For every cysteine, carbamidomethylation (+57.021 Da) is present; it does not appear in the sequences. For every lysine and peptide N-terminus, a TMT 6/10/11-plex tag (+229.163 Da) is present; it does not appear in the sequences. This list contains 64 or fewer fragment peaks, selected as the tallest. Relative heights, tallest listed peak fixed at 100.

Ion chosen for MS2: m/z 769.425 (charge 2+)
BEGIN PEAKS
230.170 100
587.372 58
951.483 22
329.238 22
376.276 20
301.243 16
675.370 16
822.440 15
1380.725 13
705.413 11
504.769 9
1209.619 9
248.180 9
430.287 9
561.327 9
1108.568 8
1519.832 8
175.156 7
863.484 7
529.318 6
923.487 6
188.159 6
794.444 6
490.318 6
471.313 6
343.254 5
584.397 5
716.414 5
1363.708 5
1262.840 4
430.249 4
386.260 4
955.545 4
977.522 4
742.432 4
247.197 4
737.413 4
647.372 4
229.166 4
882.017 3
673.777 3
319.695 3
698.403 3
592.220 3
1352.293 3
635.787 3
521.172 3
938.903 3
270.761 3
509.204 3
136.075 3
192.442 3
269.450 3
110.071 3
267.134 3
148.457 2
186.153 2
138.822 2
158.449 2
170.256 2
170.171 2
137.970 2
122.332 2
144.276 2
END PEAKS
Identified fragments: 376.276 (y1); 490.318 (y2); 587.372 (y3); 716.414 (y4); 863.484 (y5); 977.522 (y6); 1108.568 (y7); 1209.619 (y8); 329.238 (b1); 430.287 (b2); 561.327 (b3); 675.370 (b4); 822.440 (b5); 951.483 (b6); 698.403 (y4-18); 301.243 (a1); 647.372 (a4); 794.444 (a5); 923.487 (a6); 230.170 (whole tag)
ID: VTMNFEPNK
Certainty: 0.99
PTMs: only the fixed ones
Elemental formula: C63[13C]8H114N14[15N]2O19S
Calculated mass: 1536.8376 Da
Backbone bonds with an ion: 8 of 8
Protein: Integrin alpha-1 (Itga1, Q3V3R4)
Location: 671-679
Taxon: Mus musculus
Precursor neutral mass: 1536.835 Da
Order taken from the database: none

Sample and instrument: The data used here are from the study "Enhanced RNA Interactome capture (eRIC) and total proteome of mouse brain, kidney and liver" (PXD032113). The sample was taken from Mus musculus. Ex vivo enhanced RNA interactome capture (eRIC) was used to define the RNA-bound proteomes of mouse brain, kidney and liver, comparing UV-crosslinked organ cryosections with non-crosslinked controls and with the total proteome input. The proteins had been digested by trypsin. Instrument used: Orbitrap Fusion Lumos.